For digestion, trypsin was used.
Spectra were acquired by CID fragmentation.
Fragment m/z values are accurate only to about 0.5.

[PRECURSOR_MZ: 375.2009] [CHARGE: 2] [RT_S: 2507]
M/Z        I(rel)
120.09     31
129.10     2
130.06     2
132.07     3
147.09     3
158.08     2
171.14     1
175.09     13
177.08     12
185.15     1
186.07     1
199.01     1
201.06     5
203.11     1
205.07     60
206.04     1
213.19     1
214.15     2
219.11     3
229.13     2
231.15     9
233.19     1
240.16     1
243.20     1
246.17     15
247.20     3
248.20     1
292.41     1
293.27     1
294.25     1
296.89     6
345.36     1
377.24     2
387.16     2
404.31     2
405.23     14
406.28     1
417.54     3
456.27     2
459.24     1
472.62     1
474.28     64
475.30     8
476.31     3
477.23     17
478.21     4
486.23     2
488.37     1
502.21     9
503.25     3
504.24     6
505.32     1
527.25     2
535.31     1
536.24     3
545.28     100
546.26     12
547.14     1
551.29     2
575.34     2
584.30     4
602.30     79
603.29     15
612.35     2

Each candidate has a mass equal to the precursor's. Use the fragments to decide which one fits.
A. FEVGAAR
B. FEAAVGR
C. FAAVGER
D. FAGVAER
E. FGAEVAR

Best fit: E
Count of matched b and y ions: 5 for A, 3 for B, 4 for C, 5 for D and 10 for E.

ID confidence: 99%
Marked peaks: y1 at 175.09, y2 at 246.17, y4 at 474.28, y5 at 545.28, y6 at 602.30, b2 at 205.07, b4 at 405.23, b5 at 504.24, y1-NH3 at 158.08, y2-NH3 at 229.13, y4-H2O at 456.27, y6-H2O at 584.30, b4-H2O at 387.16, a2 at 177.08, a4 at 377.24, b4 isotope at 406.28, y4 isotope at 475.30, b5 isotope at 505.32, y5 isotope at 546.26, y6 isotope at 603.29